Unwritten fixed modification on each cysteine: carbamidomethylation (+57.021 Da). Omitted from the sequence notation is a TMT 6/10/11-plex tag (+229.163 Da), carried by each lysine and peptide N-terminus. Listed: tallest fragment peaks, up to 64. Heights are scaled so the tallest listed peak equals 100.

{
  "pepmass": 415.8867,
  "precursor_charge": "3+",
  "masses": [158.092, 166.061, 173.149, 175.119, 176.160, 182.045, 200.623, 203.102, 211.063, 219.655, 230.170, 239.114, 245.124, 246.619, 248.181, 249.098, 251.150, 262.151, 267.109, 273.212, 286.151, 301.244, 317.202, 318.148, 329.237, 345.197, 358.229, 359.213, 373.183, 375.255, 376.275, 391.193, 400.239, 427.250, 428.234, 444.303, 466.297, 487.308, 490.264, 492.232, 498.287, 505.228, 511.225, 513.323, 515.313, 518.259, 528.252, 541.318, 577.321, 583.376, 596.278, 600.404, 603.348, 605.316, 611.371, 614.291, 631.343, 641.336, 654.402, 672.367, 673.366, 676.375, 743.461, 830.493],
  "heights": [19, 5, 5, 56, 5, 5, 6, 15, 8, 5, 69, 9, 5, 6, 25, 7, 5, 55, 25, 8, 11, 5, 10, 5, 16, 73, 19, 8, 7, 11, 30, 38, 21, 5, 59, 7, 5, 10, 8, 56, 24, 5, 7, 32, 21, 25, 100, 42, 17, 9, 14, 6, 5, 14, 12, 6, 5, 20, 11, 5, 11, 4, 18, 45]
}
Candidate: DM[+15.9949]IIHESR - confident
Calculated mass: 1244.6386 Da
Share of listed intensity explained: 58%
Bonds covered: 7 of 7
Neutral mass: 1244.638 Da
Order taken from the database: none
Fragment ions:
175.12 y1
262.15 y2
391.19 y3
528.25 y4
641.34 y5
345.20 b1
492.23 b2
605.32 b3
428.23 b5++
158.09 y1-NH3
245.12 y2-NH3
373.18 y3-H2O
511.23 y4-NH3
541.32 b3-CH4SO
654.40 b4-CH4SO
317.20 a1
577.32 a3
239.11 internal HE-CO
249.10 internal HE-H2O
251.15 internal IH
267.11 internal HE
230.17 cleaved tag

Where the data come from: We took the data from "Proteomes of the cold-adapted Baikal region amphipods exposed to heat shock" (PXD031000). Sample details: organism: Eulimnogammarus cyaneus; material: whole body; mixed conditions: heat shock (24.6 °C, 24 h), control 6 °C before and after exposition, pooled reference. The proteins underwent trypsin digestion. Spectra were acquired on Q Exactive. Fragments with a clear isotope pattern were recalculated as singly charged ions.